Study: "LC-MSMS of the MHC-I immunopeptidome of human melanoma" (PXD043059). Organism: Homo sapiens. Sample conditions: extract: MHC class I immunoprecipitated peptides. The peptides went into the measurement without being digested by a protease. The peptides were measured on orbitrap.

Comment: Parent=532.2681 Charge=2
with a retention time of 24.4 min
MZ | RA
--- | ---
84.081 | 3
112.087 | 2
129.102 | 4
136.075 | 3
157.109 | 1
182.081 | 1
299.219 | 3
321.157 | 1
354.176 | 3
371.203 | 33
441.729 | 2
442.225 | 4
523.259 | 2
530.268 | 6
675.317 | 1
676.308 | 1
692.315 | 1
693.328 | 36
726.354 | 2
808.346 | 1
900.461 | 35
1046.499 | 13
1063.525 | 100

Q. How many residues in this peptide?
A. The peptide has 9 residues.

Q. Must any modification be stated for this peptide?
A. The answer is no.

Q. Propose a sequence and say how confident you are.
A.
1. RVDPNGSRY	confident, 99%

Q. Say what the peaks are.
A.
m/z 112.087: immonium R-NH3
m/z 136.075: immonium Y
m/z 182.081: y1
m/z 321.157: y2-NH3
m/z 354.176: b3-NH3
m/z 371.203: b3
m/z 441.729: b8++
m/z 523.259: p-H2O++
m/z 675.317: y6-H2O
m/z 676.308: y6-NH3
m/z 693.328: y6
m/z 726.354: b7
m/z 808.346: y7
m/z 1063.525: p

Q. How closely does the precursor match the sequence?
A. m/z calculated: 532.2676. Resulting error: +0.9 ppm.

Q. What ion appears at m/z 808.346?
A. The annotation at m/z 808.346 is y7, which stands for the last 7 residues (DPNGSRY), charge 1+.

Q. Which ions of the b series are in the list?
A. b3, b7 and b8.